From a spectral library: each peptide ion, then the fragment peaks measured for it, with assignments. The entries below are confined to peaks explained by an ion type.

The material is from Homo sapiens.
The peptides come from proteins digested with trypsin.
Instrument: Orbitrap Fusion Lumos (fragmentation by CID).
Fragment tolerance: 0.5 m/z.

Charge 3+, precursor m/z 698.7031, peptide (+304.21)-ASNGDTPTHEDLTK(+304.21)
376.28 (4%) b1
451.30 (30%) y1
452.38 (5%) y1 iso1
524.01 (12%) y6^2
552.36 (36%) y2
553.29 (6%) y2 iso1
584.33 (9%) b9-H2O^2
622.92 (29%) y8^2
657.95 (23%) b10^2
665.44 (30%) y3
666.42 (4%) y3 iso1
673.56 (100%) y9^2
692.79 (19%) prec-H2O^3
715.45 (27%) b11^2
749.39 (82%) b5
750.43 (13%) b5 iso1
771.81 (29%) b12^2
780.42 (23%) y4
781.47 (5%) y4 iso1
813.53 (15%) b13-H2O^2
822.46 (19%) b13^2 or a6
850.46 (26%) b6
851.39 (6%) b6 iso1
859.89 (6%) y13^2
909.52 (21%) y5
910.50 (6%) y5 iso1
947.47 (4%) b7
1046.53 (6%) y6
1048.55 (12%) b8
1049.47 (3%) b8 iso1
Confidence: 99%

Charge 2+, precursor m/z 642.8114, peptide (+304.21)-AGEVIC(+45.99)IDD
249.14 (5%) y2
511.17 (17%) y4
562.32 (7%) b3
633.88 (100%) prec-H2O^2
774.50 (37%) b5
834.39 (7%) y7-H2O
923.46 (24%) b6
1036.61 (20%) b7
Confidence: 95%

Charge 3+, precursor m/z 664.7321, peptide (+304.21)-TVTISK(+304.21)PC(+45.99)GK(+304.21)
406.20 (7%) b1
451.26 (9%) y1
505.36 (4%) b2
508.34 (6%) y2
593.92 (12%) y5^2
611.01 (21%) b6-H2O^2
620.01 (100%) b6^2
637.70 (13%) y6^2
657.39 (5%) y3
658.77 (13%) prec-H2O^3
693.87 (7%) y7^2
719.48 (9%) b4
744.54 (7%) y8^2
754.40 (65%) y4
755.43 (17%) y4 iso1
771.34 (5%) b9^2
793.81 (7%) y9^2
806.56 (6%) b5
Confidence: 99%

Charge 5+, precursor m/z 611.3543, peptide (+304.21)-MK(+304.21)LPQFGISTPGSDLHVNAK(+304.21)
448.01 (15%) y10^3
491.40 (6%) b3^2
493.45 (4%) y6^2
604.29 (100%) b5^2
622.91 (3%) y9^2
671.32 (57%) y10^2
705.99 (14%) b7^2
721.82 (6%) y11^2
762.53 (9%) b8^2
765.41 (12%) y12^2
797.09 (13%) b9-H2O^2
856.61 (7%) b10^2
Confidence: 99%

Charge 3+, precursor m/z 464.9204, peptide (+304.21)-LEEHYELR
175.06 (9%) y1
288.22 (67%) y2
359.23 (57%) y5^2
407.32 (97%) b4^2
417.24 (34%) y3
423.81 (88%) y6^2
458.99 (94%) prec-H2O^3
544.31 (16%) b6-H2O^2
547.40 (91%) b2
548.34 (21%) b2 iso1
553.39 (100%) b6^2
580.32 (91%) y4
581.35 (21%) y4 iso1
648.39 (8%) a3
676.41 (54%) b3
677.33 (20%) b3 iso1
717.39 (12%) y5
813.42 (7%) b4
975.49 (5%) y7
Confidence: 99%

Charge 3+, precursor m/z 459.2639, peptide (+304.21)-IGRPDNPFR
175.12 (7%) y1
316.27 (27%) b3^2 or y5-NH3^2
373.41 (11%) y6^2
418.31 (5%) b1
419.24 (11%) y3
420.22 (2%) y3 iso1
422.36 (100%) b5^2
453.26 (8%) prec-H2O^3
475.36 (3%) b2
479.37 (25%) b6^2
533.29 (51%) y4
534.30 (11%) y4 iso1
601.46 (38%) b8^2
614.43 (6%) b3-NH3
745.35 (12%) y6
746.43 (5%) y6 iso1
Confidence: 99%